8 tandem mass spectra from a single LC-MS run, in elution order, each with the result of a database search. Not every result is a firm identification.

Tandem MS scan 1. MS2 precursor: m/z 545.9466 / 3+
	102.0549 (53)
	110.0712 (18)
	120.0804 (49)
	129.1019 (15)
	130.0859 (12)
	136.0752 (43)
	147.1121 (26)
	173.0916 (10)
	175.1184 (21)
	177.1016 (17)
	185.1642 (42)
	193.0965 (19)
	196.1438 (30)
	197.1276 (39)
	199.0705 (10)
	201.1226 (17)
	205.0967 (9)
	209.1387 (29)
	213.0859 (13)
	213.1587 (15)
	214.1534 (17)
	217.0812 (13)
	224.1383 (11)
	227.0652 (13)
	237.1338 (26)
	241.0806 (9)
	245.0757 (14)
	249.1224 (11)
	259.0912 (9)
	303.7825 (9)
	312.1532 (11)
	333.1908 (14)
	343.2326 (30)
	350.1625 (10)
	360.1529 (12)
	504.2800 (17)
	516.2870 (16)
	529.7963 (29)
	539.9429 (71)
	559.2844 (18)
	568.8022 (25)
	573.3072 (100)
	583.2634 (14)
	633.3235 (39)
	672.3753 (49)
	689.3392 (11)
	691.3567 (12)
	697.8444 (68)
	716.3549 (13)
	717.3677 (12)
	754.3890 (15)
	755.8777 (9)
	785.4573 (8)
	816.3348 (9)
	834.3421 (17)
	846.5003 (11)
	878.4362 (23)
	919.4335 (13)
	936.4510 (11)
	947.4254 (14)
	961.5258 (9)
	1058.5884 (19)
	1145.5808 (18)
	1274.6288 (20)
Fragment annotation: 102.0549 = immonium E, 175.1184 = y1, 214.1534 = a2, 224.1383 = b2-H2O, 516.2870 = y4, 539.9429 = precursor-H2O^3+, 568.8022 = y10^2+, 573.3072 = y5, 633.3235 = y11^2+, 672.3753 = y6, 697.8444 = y12^2+, 754.3890 = y13^2+, 785.4573 = y7, 834.3421 = b7-NH3, 947.4254 = b8-NH3
Proposed sequence: QLEEEVTLVGNNLR with a sodium ion in place of a proton (+21.982 Da) (unlocalised) (prob. 0.90)

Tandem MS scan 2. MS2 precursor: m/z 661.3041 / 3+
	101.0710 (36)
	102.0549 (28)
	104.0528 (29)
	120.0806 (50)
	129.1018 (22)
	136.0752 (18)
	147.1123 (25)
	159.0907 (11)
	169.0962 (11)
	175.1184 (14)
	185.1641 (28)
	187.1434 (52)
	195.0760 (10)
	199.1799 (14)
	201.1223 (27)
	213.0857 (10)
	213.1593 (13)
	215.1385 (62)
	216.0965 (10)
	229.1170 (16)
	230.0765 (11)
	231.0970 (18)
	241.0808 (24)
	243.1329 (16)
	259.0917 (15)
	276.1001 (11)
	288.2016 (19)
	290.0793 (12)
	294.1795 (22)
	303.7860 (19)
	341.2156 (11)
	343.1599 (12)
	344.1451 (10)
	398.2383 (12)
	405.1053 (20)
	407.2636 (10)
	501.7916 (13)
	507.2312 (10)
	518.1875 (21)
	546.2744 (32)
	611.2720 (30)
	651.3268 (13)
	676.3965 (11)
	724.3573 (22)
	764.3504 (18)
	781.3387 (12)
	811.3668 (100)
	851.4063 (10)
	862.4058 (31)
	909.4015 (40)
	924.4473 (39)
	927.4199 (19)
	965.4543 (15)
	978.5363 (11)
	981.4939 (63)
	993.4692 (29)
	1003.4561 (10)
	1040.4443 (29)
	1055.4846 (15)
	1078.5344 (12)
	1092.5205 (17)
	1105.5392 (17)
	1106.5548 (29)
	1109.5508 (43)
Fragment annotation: 101.0710 = immonium Q, 102.0549 = a1, 104.0528 = immonium M, 120.0806 = immonium F, 129.1018 = y1-H2O, 147.1123 = y1, 231.0970 = a2, 241.0808 = b2-H2O, 259.0917 = b2, 294.1795 = y2, 405.1053 = int(C[+57.0215]ED), 407.2636 = y3, 518.1875 = int(IC[+57.0215]ED), 651.3268 = y5, 781.3387 = b7-H2O, 811.3668 = y6, 862.4058 = y14^2+, 909.4015 = b8-H2O, 924.4473 = y7, 927.4199 = b8, 1040.4443 = b9-H2O, 1055.4846 = y8
Proposed sequence: EEADRPTQMIC[+57.0215]EDLFK (prob. 0.99)

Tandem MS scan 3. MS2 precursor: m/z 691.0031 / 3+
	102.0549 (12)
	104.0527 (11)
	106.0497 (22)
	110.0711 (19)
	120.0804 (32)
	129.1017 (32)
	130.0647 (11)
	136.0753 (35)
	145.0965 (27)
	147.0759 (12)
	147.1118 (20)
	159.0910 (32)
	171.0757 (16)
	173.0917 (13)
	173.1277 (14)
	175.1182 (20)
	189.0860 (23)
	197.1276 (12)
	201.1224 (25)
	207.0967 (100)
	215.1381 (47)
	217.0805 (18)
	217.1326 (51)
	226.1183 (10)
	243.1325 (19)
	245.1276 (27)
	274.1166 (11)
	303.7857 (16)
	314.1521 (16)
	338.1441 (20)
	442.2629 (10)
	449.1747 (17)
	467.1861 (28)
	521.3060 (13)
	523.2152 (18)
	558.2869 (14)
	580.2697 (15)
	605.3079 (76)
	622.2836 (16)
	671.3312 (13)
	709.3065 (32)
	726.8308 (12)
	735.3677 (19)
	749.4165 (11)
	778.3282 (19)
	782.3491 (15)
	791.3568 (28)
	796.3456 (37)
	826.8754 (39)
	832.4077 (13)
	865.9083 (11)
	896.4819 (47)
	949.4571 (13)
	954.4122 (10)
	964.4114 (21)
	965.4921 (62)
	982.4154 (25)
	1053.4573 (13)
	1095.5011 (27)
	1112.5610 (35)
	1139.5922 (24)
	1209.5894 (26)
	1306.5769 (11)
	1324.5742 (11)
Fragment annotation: 102.0549 = a1, 106.0497 = y1, 110.0711 = immonium H, 159.0910 = immonium W, 173.0917 = a2, 189.0860 = y2-H2O, 207.0967 = y2, 338.1441 = b3, 442.2629 = int(KEAI), 449.1747 = b4-H2O, 467.1861 = b4, 580.2697 = b5, 709.3065 = b6, 726.8308 = b12^2+, 778.3282 = b7-H2O, 782.3491 = b13-H2O^2+, 791.3568 = b13^2+, 796.3456 = b7, 826.8754 = b14^2+, 964.4114 = b8-H2O, 982.4154 = b8, 1095.5011 = b9, 1306.5769 = b11-H2O, 1324.5742 = b11
Proposed sequence: EAHELESWINDKEAIVTS (prob. 0.99)

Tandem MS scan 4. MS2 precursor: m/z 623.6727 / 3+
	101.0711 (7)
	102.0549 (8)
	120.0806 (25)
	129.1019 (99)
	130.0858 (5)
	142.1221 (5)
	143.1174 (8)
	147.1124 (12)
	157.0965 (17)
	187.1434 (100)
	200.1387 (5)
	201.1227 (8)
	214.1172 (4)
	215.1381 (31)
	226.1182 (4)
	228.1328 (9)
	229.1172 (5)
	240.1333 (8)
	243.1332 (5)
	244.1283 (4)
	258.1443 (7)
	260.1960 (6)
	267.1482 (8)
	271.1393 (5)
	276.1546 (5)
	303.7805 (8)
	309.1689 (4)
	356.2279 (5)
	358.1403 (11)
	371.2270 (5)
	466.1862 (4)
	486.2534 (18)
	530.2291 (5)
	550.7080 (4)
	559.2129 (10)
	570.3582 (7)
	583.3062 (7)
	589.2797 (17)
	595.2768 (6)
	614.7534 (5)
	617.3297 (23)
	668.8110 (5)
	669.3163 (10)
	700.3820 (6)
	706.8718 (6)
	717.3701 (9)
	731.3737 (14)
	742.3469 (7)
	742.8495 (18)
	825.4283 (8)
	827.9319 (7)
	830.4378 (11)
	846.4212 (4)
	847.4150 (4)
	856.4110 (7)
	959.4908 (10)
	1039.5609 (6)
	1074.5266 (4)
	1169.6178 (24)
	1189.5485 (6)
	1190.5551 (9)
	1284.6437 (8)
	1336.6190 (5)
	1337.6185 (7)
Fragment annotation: 102.0549 = immonium E, 129.1019 = y1-H2O, 130.0858 = y1-NH3, 147.1124 = y1, 187.1434 = a2, 215.1381 = b2, 260.1960 = y2, 309.1689 = y5^2+, 358.1403 = int(PME), 371.2270 = y3-H2O, 486.2534 = int(LEKD), 617.3297 = y5, 700.3820 = b6, 706.8718 = y12^2+, 731.3737 = y6, 827.9319 = y14^2+, 830.4378 = y7, 959.4908 = y8, 1039.5609 = b9, 1169.6178 = y10, 1284.6437 = y11
Proposed sequence: TILEKDPLEVNPMEIK (prob. 0.99)

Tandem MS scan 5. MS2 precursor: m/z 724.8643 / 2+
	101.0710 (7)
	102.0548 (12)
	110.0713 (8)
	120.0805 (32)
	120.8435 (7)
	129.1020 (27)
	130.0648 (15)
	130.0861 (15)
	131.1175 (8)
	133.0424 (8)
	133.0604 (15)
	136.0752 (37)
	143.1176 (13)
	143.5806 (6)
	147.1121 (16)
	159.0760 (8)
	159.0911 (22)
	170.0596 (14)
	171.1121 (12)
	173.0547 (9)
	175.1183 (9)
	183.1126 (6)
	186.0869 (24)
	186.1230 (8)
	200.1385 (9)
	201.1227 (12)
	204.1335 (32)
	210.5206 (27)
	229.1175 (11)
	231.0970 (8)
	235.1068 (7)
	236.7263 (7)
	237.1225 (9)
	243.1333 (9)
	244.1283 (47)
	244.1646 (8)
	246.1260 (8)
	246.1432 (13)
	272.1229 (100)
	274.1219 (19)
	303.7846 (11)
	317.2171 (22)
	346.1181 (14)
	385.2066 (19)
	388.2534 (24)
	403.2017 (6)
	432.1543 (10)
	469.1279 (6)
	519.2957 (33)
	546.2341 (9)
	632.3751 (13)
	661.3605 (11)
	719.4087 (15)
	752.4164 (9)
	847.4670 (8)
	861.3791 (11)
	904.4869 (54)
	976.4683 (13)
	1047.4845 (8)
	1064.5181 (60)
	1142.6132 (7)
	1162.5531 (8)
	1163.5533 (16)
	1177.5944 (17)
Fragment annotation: nothing assigned
Proposed sequence: unidentified

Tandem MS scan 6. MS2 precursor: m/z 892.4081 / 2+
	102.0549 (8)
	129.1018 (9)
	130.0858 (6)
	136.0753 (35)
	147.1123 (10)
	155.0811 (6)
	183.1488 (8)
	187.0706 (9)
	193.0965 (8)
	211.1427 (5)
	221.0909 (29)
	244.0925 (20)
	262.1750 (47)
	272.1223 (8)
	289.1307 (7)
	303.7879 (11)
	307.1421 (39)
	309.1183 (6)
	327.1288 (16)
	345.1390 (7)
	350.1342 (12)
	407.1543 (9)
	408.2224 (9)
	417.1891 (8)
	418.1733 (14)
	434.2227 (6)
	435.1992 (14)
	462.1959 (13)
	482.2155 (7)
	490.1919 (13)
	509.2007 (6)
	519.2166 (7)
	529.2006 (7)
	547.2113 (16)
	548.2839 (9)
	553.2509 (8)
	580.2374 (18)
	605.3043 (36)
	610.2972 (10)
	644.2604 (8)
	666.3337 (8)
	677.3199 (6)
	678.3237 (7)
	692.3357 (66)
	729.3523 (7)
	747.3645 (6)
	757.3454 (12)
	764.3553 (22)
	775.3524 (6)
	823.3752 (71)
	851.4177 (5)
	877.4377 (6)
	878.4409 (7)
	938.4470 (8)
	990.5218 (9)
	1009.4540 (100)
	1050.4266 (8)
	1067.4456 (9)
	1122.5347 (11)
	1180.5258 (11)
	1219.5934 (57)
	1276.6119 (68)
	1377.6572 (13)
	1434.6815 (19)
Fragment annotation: 102.0549 = immonium E, 129.1018 = y1-H2O, 130.0858 = y1-NH3, 136.0753 = immonium Y, 147.1123 = y1, 155.0811 = int(GP), 183.1488 = int(PI-CO), 187.0706 = int(GE), 193.0965 = a2, 211.1427 = int(PI), 221.0909 = b2, 244.0925 = int(GEG), 289.1307 = y2-H2O, 307.1421 = y2, 345.1390 = int(GEGT), 350.1342 = b3, 407.1543 = b4, 417.1891 = y3-H2O, 418.1733 = y3-NH3, 435.1992 = y3, 490.1919 = b5-H2O, 547.2113 = b6-H2O, 548.2839 = y4, 605.3043 = y5, 610.2972 = y10^2+, 644.2604 = b7-H2O, 692.3357 = y6, 747.3645 = a8, 757.3454 = b8-H2O, 775.3524 = b8, 823.3752 = y7, 1009.4540 = y8, 1122.5347 = y9, 1219.5934 = y10, 1276.6119 = y11, 1377.6572 = y12, 1434.6815 = y13
Proposed sequence: YGEGTGPIWMSGLQC[+57.0215]K (prob. 0.99)

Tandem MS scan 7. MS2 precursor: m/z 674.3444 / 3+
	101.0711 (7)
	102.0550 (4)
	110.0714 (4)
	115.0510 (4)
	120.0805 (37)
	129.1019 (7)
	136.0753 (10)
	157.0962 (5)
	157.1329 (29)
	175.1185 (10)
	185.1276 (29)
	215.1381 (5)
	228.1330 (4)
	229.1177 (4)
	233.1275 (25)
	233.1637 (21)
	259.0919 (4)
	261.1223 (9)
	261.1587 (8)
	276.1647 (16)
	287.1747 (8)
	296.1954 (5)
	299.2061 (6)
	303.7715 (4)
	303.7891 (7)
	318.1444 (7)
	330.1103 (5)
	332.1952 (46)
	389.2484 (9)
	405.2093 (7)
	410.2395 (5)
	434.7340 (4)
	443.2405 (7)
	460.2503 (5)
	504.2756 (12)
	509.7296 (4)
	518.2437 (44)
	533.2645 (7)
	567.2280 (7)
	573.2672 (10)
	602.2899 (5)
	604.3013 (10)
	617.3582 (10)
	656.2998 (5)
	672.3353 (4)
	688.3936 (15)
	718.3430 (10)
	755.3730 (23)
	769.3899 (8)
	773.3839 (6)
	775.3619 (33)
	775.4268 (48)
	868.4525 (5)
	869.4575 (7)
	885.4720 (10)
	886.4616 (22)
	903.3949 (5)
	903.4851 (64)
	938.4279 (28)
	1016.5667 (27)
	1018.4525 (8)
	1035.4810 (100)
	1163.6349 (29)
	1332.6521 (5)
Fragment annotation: 101.0711 = immonium Q, 102.0550 = immonium E, 129.1019 = a2, 136.0753 = immonium Y, 157.0962 = b2, 175.1185 = y1, 228.1330 = int(GGI), 276.1647 = y2, 318.1444 = int(PYG), 405.2093 = y3, 509.7296 = y9-NH3^2+, 518.2437 = y9^2+, 533.2645 = y4, 573.2672 = b6, 604.3013 = y5, 672.3353 = b7, 718.3430 = y6, 755.3730 = b8-H2O, 773.3839 = b8, 775.3619 = y7, 868.4525 = b9-H2O, 869.4575 = b9-H2O isotope, 886.4616 = b9, 938.4279 = y8, 1018.4525 = y9-NH3, 1035.4810 = y9
Proposed sequence: VGGIMDVTLVPYGNAQETR picked at isotope +1 (prob. 0.99)

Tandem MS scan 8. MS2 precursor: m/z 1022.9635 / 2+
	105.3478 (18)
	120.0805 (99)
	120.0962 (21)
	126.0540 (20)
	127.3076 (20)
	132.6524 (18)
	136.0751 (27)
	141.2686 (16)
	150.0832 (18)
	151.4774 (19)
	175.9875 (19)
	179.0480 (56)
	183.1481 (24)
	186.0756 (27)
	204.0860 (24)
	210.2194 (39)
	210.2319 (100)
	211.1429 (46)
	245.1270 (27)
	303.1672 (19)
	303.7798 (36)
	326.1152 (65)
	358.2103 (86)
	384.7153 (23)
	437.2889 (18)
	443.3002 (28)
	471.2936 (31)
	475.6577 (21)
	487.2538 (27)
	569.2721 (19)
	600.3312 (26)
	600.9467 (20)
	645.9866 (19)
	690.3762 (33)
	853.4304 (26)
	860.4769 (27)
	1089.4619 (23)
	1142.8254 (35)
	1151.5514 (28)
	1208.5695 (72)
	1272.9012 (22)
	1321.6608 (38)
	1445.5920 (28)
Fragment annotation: 120.0805 = immonium F, 136.0751 = immonium Y, 179.0480 = y1, 183.1481 = a2, 211.1429 = b2, 326.1152 = y2, 358.2103 = b3, 443.3002 = a4, 471.2936 = b4, 487.2538 = int(PFIE), 600.3312 = b5, 1445.5920 = y12
Proposed sequence: LPFIEYEGDKVQDANFC[+57.0215] (prob. 0.85)

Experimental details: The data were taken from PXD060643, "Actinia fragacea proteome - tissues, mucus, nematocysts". The biological source of the sample is Actinia fragacea. Proteins were proteolysed with trypsin. Spectra were recorded on Q Exactive HF using HCD fragmentation.